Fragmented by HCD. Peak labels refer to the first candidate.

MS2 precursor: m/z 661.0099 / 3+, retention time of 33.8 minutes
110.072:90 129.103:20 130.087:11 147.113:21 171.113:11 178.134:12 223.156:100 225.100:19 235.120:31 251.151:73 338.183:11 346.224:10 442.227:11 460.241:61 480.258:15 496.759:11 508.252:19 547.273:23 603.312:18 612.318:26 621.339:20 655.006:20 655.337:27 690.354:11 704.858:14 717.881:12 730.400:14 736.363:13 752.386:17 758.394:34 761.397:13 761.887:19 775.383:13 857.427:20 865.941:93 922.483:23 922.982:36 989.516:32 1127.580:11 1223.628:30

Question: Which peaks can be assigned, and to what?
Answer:
| m/z | ion |
|---|---|
| 147.11 | y1 +K |
| 460.24 | y4 +PSE |
| 547.27 | y5 +S |
| 775.38 | y7 +DL |
| 989.52 | y9 +TL |
| 1223.63 | y11 +PH |
| 612.32 | y11²⁺ |
| 865.94 | y15²⁺ |
| 922.48 | y16²⁺ +I |
| 251.15 | b2 +HI |
| 621.34 | b5 +LEQ |
| 758.39 | b6 +H |
| 496.76 | b8²⁺ +PH |
| 717.88 | b12²⁺ |
| 761.40 | b13²⁺ +S |
| 129.10 | y1-H2O |
| 130.09 | y1-NH3 |
| 442.23 | y4-H2O |
| 603.31 | y11-H2O²⁺ |
| 736.36 | y13-NH3²⁺ |
| 857.43 | y15-NH3²⁺ |
| 346.22 | b3-H2O |
| 752.39 | b13-H2O²⁺ |
| 223.16 | a2 |
| 730.40 | a6 |
| 655.01 | p-H2O³⁺ |
| 655.34 | p-NH3³⁺ |
| 235.12 | int HP |
| 508.25 | int LEQH |
| 110.07 | imm. H |
| 922.98 | y16²⁺ M+1 |

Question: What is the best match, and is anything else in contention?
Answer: HILEQHPHTLDLSPSEK (very strong)

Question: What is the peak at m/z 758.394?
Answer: Identity of m/z 758.394: b6 - the first 6 residues (HILEQH), charge 1+.

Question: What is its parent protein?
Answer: Spindlin interactor and repressor of chromatin-binding protein (SPINDOC, Q9BUA3), residues 109 to 125.

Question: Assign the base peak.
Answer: The m/z 223.156 peak is a2, meaning the first 2 residues (HI), charge 1+, minus CO.

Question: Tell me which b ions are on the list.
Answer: b2, b5, b6, b8, b12 and b13.